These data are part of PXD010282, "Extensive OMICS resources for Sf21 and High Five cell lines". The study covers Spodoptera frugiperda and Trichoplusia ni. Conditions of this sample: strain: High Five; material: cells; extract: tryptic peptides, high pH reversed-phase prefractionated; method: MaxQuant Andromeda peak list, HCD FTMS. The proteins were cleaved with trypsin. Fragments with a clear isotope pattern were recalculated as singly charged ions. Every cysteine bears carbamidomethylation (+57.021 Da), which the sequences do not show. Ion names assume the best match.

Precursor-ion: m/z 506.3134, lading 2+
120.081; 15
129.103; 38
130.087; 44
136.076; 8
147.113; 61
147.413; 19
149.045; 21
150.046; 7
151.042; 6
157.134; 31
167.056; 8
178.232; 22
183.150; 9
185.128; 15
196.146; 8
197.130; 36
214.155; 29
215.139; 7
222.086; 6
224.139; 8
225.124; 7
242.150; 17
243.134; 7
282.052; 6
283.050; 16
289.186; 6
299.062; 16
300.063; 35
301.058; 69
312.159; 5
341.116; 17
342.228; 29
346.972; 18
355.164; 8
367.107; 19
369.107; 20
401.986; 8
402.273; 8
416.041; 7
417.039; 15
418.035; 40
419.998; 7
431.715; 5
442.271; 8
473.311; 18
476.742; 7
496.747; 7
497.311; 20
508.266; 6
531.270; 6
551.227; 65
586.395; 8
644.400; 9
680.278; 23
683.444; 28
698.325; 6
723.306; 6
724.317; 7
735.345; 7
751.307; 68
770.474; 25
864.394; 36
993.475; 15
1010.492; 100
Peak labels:
m/z 147.113: y1 +K
m/z 289.186: y3 +AA
m/z 402.273: y4 +L
m/z 473.311: y5 +A
m/z 586.395: y6 +L
m/z 683.444: y7 +P
m/z 342.228: y7(2+)
m/z 770.474: y8 +S
m/z 242.150: b2 +QL
m/z 129.103: y1-H2O
m/z 130.087: y1-NH3
m/z 224.139: b2-H2O
m/z 225.124: b2-NH3
m/z 312.159: b3-NH3
m/z 214.155: a2
m/z 497.311: parent-H2O(2+)
Top candidate: QLSPLALAAK (confident)
Modified residues: none
Chemical formula: C46H82N12O13
Theoretical neutral mass: 1010.6124 Da
Error: -0.2 ppm
Explained intensity: 28%
Cleavages seen: 7 of 9
Residues the ladder does not order: Q1-L2